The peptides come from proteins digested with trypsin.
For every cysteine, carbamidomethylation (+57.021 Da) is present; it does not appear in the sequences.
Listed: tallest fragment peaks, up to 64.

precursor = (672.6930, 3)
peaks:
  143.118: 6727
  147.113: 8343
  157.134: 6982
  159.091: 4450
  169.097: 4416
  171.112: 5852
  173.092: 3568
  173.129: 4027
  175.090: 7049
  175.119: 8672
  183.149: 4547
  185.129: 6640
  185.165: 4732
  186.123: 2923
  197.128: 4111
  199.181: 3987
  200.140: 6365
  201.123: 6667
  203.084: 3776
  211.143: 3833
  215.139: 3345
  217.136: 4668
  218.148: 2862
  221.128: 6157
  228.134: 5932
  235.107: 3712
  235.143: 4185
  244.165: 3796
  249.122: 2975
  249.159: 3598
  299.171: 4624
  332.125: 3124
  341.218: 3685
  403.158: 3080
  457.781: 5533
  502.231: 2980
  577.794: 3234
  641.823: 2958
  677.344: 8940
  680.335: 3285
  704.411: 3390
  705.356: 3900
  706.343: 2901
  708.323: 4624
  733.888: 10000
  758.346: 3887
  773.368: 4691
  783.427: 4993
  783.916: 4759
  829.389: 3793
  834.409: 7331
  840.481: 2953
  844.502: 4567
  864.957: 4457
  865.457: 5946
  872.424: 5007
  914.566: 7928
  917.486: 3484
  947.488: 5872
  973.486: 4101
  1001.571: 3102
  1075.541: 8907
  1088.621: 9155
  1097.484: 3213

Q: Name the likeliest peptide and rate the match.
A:
  AMEAVQQAVSSPLLETTIK	99%

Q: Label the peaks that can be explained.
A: 147.113 (y1+); 175.090 (a2+); 203.084 (b2+); 299.171 (int AVQ); 332.125 (b3+); 403.158 (b4+); 457.781 (y8++); 502.231 (b5+); 704.411 (y6+); 758.346 (b7+); 829.389 (b8+); 914.566 (y8+); 1001.571 (y9+); 1088.621 (y10+)

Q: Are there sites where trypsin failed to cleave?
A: Zero.

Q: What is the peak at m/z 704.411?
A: m/z 704.411 is assigned as y6+, that is, the last 6 residues (LETTIK), charge 1+.